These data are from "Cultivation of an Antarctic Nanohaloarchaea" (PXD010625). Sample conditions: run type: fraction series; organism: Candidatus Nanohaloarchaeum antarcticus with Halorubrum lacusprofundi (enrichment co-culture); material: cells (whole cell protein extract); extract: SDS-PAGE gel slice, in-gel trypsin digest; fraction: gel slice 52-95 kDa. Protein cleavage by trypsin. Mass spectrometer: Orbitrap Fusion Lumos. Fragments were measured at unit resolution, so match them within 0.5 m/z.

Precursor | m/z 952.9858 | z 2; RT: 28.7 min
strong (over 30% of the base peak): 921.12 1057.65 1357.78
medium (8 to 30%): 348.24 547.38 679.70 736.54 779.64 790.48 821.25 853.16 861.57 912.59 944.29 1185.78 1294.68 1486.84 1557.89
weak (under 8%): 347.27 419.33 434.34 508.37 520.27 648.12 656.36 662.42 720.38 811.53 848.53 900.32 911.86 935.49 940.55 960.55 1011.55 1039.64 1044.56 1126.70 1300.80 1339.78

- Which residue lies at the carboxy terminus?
  Lysine, i.e. K.

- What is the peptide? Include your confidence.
  1) SLM[Oxidation]AEGDKPVAGADLSSLK (secure)

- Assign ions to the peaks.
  [(347.27, "y3"), (348.24, "b3"), (419.33, "b4"), (434.34, "y4"), (520.27, "a5"), (547.38, "y5"), (662.42, "y6"), (679.70, "y14++"), (720.38, "b7"), (736.54, "b15++"), (779.64, "y16++"), (790.48, "y8"), (848.53, "b8"), (853.16, "y17++"), (861.57, "y9"), (944.29, "p-H2O++"), (960.55, "y10"), (1039.64, "y11-H2O"), (1044.56, "b10"), (1057.65, "y11"), (1185.78, "y12"), (1300.80, "y13"), (1339.78, "y14-H2O"), (1357.78, "y14"), (1486.84, "y15"), (1557.89, "y16")]